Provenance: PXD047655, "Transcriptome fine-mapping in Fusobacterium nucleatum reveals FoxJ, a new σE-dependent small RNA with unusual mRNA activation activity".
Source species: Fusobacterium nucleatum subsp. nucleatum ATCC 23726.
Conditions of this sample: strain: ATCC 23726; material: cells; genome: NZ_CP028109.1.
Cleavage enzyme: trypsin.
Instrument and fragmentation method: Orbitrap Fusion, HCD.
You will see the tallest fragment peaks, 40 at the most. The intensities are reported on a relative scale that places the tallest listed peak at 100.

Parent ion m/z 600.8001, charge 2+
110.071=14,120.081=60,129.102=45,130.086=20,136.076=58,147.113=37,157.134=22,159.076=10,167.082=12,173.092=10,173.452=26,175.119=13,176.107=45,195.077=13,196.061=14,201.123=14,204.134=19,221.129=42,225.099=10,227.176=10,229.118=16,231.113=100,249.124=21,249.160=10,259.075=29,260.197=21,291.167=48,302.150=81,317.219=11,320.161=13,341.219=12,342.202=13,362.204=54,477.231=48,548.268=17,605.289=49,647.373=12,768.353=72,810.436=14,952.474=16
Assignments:
y1 +K: 147.11
y2 +G: 204.13
y3 +S: 291.17
y4 +A: 362.20
y5 +N(+0.98): 477.23
y6 +A: 548.27
y7 +G: 605.29
y8 +Y: 768.35
y10 +AI: 952.47
b2 +FT: 249.12
b3 +A: 320.16
y1-H2O: 129.10
y1-NH3: 130.09
b2-H2O: 231.11
b3-H2O: 302.15
a2: 221.13
int(AS): 159.08
int(TA): 173.09
Imm-F: 120.08
Imm-Y: 136.08
Possible identities:
1. FTAIYGAN(+0.98)ASGK [99%]
Modifications: deamidation on N8 | Chemical formula: C54H81N13O18 | Precursor error: +2.8 ppm | Share of listed intensity explained: 71% | Backbone bonds with an ion: 10 of 11 | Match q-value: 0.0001 | Protein match: ATPase AAA-type core domain-containing protein (HMPREF0397_1667, D5REN2) | Location: 49-60 | Taxon: Fusobacterium nucleatum | Order taken from the database: F1-T2